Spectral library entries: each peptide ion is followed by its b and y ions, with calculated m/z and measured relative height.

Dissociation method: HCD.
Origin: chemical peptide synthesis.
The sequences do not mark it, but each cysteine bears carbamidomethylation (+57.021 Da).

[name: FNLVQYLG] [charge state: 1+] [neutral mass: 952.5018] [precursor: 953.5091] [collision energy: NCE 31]
|n|Mass|Height %|label|
|:-:|:-:|:-:|:-:|
|1|189.123|7|y2|
|2|262.119|100|b2|
|3|352.187|4|y3|
|4|375.203|90|b3|
|5|474.271|17|b4|
|6|480.245|5|y4|
|7|602.330|10|b5|
|8|765.393|12|b6|
|9|878.477|3|b7|

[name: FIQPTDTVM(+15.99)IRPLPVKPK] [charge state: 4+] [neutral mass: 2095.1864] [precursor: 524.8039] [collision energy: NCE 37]
|n|Mass|Height %|label|
|:-:|:-:|:-:|:-:|
|1|147.113|12|y1|
|2|244.166|100|y2|
|3|261.160|18|b2|
|4|284.694|3|y5++|
|5|372.261|11|y3|
|6|389.218|13|b3|
|7|467.813|2|y8++|
|8|471.329|2|y4|
|9|568.382|12|y5|
|10|569.999|5|y15+++|
|11|597.873|20|y10++|
|12|647.407|8|y11++|
|13|697.931|9|y12++|
|14|755.445|12|y13++|
|15|778.519|4|y7|
|16|803.393|2|b7|
|17|805.969|12|y14++|

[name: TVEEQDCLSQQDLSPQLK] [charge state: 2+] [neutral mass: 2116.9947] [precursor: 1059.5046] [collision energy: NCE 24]
|n|Mass|Height %|label|
|:-:|:-:|:-:|:-:|
|1|147.113|5|y1|
|2|201.123|9|b2|
|3|260.197|7|y2|
|4|330.166|7|b3|
|5|388.255|2|y3|
|6|459.209|8|b4|
|7|485.308|100|y4|
|8|572.340|53|y5|
|9|587.267|7|b5|
|10|685.424|10|y6|
|11|702.294|10|b6|
|12|800.451|17|y7|
|13|830.404|6|y14++|
|14|862.325|8|b7|
|15|894.925|7|y15++|
|16|928.510|19|y8|
|17|959.447|11|y16++|
|18|975.409|11|b8|
|19|1056.568|13|y9|
|20|1062.441|6|b9|
|21|1143.600|52|y10|
|22|1190.499|5|b10|
|23|1256.684|15|y11|
|24|1318.558|5|b11|
|25|1416.715|15|y12|
|26|1433.585|8|b12|
|27|1531.742|18|y13|
|28|1546.669|11|b13|
|29|1633.701|12|b14|
|30|1659.801|7|y14|
|31|1788.843|3|y15|
|32|1858.812|2|b16|
|33|1917.886|1|y16|

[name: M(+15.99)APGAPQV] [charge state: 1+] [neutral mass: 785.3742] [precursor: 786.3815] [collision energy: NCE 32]
|n|Mass|Height %|label|
|:-:|:-:|:-:|:-:|
|1|219.080|11|b2|
|2|246.145|6|y2|
|3|316.133|2|b3|
|4|343.198|100|y3|
|5|373.154|11|b4|
|6|414.235|6|y4|
|7|444.191|22|b5|
|8|568.309|57|y6|
|9|639.346|2|y7|

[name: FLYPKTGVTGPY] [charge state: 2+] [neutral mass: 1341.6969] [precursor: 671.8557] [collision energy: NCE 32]
|n|Mass|Height %|label|
|:-:|:-:|:-:|:-:|
|1|182.081|2|y1|
|2|261.160|66|b2|
|3|279.134|87|y2|
|4|336.155|23|y3|
|5|424.223|5|b3|
|6|437.203|7|y4|
|7|460.248|10|y9++|
|8|541.779|6|y10++|
|9|593.293|2|y6|
|10|694.341|7|y7|
|11|750.419|2|b6|
|12|807.440|3|b7|
|13|822.436|11|y8|
|14|906.508|6|b8|
|15|919.488|100|y9|
|16|1007.556|2|b9|
|17|1064.578|12|b10|
|18|1082.552|37|y10|
|19|1195.636|2|y11|

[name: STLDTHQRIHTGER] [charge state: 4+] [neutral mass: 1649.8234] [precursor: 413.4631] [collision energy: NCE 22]
|n|Mass|Height %|label|
|:-:|:-:|:-:|:-:|
|1|189.087|9|b2|
|2|378.536|1|y9+++|
|3|412.218|15|y10+++|
|4|450.560|16|y11+++|
|5|462.231|1|y4|
|6|488.255|100|y12+++|
|7|498.770|4|y8++|
|8|521.938|19|y13+++|
|9|567.300|2|y9++|
|10|617.824|2|y10++|
|11|675.337|4|y11++|

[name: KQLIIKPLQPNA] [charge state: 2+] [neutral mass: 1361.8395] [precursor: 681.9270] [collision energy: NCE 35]
|n|Mass|Height %|label|
|:-:|:-:|:-:|:-:|
|1|204.098|23|y2|
|2|257.161|13|b2|
|3|301.151|100|y3|
|4|370.245|20|b3|
|5|429.209|5|y4|
|6|483.329|18|b4|
|7|580.382|8|b10++|
|8|596.413|17|b5|
|9|639.346|19|y6|
|10|724.508|7|b6|
|11|767.441|11|y7|
|12|880.525|7|y8|
|13|934.645|4|b8|
|14|993.609|5|y9|
|15|1062.703|11|b9|
|16|1106.693|8|y10|
|17|1234.752|1|y11|

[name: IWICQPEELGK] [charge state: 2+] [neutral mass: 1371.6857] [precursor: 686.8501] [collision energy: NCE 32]
|n|Mass|Height %|label|
|:-:|:-:|:-:|:-:|
|1|147.113|4|y1|
|2|204.134|12|y2|
|3|300.171|100|b2|
|4|317.218|11|y3|
|5|413.255|6|b3|
|6|446.261|9|y4|
|7|480.726|6|y8++|
|8|537.268|2|y9++|
|9|573.285|2|b4|
|10|575.304|3|y5|
|11|630.308|5|y10++|
|12|672.356|81|y6|
|13|701.344|2|b5|
|14|800.415|10|y7|
|15|927.439|2|b7|
|16|960.445|61|y8|
|17|1056.482|4|b8|
|18|1073.530|72|y9|
|19|1259.609|7|y10|

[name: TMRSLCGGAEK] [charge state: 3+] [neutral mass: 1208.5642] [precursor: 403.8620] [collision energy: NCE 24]
|n|Mass|Height %|label|
|:-:|:-:|:-:|:-:|
|1|147.113|13|y1|
|2|202.611|2|y4++|
|3|231.121|4|y5++|
|4|233.095|4|b2|
|5|238.618|3|b4++|
|6|276.155|7|y2|
|7|295.160|7|b5++|
|8|311.137|19|y6++|
|9|347.193|7|y3|
|10|375.175|5|b6++|
|11|389.197|4|b3|
|12|404.214|24|y4|
|13|432.197|2|b8++|
|14|461.235|91|y5|
|15|476.229|13|b4|
|16|489.245|100|y9++|
|17|554.766|99|y10++|
|18|589.313|42|b5|
|19|621.266|43|y6|
|20|749.343|3|b6|
|21|821.382|1|y8|
|22|863.386|2|b8|
|23|934.423|2|b9|

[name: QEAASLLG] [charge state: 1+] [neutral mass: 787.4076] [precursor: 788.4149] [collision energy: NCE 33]
|n|Mass|Height %|label|
|:-:|:-:|:-:|:-:|
|1|189.123|10|y2|
|2|258.108|82|b2|
|3|329.146|100|b3|
|4|400.183|45|b4|
|5|487.215|32|b5|
|6|600.299|24|b6|
|7|713.383|9|b7|

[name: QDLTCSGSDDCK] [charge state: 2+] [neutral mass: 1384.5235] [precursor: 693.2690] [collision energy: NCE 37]
|n|Mass|Height %|label|
|:-:|:-:|:-:|:-:|
|1|147.113|13|y1|
|2|244.093|46|b2|
|3|307.143|100|y2|
|4|357.177|17|b3|
|5|422.170|24|y3|
|6|458.225|3|b4|
|7|464.660|3|y8++|
|8|537.197|17|y4|
|9|624.229|18|y5|
|10|681.251|37|y6|
|11|768.283|61|y7|
|12|928.314|37|y8|
|13|1029.361|32|y9|
|14|1142.445|10|y10|
|15|1257.472|4|y11|

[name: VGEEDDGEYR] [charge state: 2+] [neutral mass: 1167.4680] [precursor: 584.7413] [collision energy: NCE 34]
|n|Mass|Height %|label|
|:-:|:-:|:-:|:-:|
|1|157.097|30|b2|
|2|175.119|21|y1|
|3|286.140|12|b3|
|4|338.182|52|y2|
|5|415.182|1|b4|
|6|467.225|4|y3|
|7|524.246|78|y4|
|8|639.273|50|y5|
|9|754.300|50|y6|
|10|883.343|49|y7|
|11|994.364|5|b9|
|12|1012.385|20|y8|
|13|1069.407|100|y9|

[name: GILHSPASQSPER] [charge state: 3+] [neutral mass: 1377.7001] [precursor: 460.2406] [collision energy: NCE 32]
|n|Mass|Height %|label|
|:-:|:-:|:-:|:-:|
|1|171.113|9|b2|
|2|175.119|24|y1|
|3|201.111|23|y3++|
|4|244.627|5|y4++|
|5|303.174|4|b6++|
|6|304.162|6|y2|
|7|338.692|3|b7++|
|8|382.208|6|b8++|
|9|401.214|83|y3|
|10|421.256|11|b4|
|11|488.246|100|y4|
|12|508.288|30|b5|
|13|605.341|2|b6|
|14|616.305|21|y5|
|15|676.378|26|b7|
|16|703.337|22|y6|
|17|763.410|8|b8|
|18|774.374|2|y7|
|19|871.427|6|y8|
|20|891.468|2|b9|
|21|958.459|6|y9|

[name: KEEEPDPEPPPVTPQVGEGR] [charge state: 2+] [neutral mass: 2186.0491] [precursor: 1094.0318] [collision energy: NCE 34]
|n|Mass|Height %|label|
|:-:|:-:|:-:|:-:|
|1|175.119|5|y1|
|2|232.140|9|y2|
|3|258.145|8|b2|
|4|387.187|8|b3|
|5|418.204|10|y4|
|6|516.230|26|b4|
|7|517.273|3|y5|
|8|520.280|2|y10++|
|9|568.807|17|y11++|
|10|613.283|6|b5|
|11|617.333|42|y12++|
|12|645.331|2|y6|
|13|728.310|65|b6|
|14|742.384|35|y7|
|15|825.362|3|b7|
|16|836.420|2|y16++|
|17|843.432|14|y8|
|18|942.500|2|y9|
|19|954.405|31|b8|
|20|1039.553|19|y10|
|21|1051.458|3|b9|
|22|1136.606|28|y11|
|23|1233.659|100|y12|
|24|1362.701|2|y13|
|25|1459.754|29|y14|